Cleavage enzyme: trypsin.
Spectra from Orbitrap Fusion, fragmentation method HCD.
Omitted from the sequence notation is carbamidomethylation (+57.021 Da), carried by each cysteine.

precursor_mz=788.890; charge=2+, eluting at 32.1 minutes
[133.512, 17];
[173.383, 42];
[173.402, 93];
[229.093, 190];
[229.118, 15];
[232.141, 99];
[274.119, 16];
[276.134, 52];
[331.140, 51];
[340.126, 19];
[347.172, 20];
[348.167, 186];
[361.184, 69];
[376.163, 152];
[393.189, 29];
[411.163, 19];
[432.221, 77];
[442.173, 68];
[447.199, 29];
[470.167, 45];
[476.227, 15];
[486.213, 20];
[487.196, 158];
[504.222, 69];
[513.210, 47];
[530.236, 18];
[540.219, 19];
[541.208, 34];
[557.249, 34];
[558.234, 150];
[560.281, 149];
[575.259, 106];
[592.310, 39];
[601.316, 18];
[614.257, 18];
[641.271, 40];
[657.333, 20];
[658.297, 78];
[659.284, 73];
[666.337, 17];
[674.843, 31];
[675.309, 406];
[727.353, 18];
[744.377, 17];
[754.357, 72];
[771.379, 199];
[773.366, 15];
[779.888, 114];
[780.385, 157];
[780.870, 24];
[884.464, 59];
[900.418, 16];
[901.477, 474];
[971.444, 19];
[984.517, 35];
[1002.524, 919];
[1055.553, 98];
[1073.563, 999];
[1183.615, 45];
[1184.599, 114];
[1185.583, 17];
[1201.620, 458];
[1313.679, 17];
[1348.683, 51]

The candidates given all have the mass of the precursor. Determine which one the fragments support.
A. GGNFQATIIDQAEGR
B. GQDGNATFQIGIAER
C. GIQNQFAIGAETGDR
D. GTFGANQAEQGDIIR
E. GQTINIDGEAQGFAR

Answer: A
The b and y ion matches total 16 for A, 0 for B, 1 for C, 1 for D and 0 for E.

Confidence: almost certain
What each peak is:
  229.093 b(3)
  229.118 int(ID)
  232.141 y(2)
  276.134 int(FQ)
  347.172 int(FQA)
  348.167 a(4)
  361.184 y(3)
  376.163 b(4)
  432.221 y(4)
  447.199 int(GNFQ)
  476.227 a(5)
  486.213 b(5)-H2O
  487.196 b(5)-NH3
  504.222 b(5)
  557.249 b(6)-H2O
  558.234 b(6)-NH3
  560.281 y(5)
  575.259 b(6)
  592.310 y(11)-H2O++
  601.316 y(11)++
  658.297 b(7)-H2O
  659.284 b(7)-NH3
  666.337 y(12)-NH3++
  674.843 y(12)++
  675.309 y(6)
  771.379 b(8)-H2O
  779.888 prec-H2O++
  780.385 prec-NH3++
  884.464 b(9)-H2O
  901.477 y(8)
  984.517 y(9)-H2O
  1002.524 y(9)
  1055.553 y(10)-H2O
  1073.563 y(10)
  1183.615 y(11)-H2O
  1184.599 y(11)-NH3
  1201.620 y(11)
  1348.683 y(12)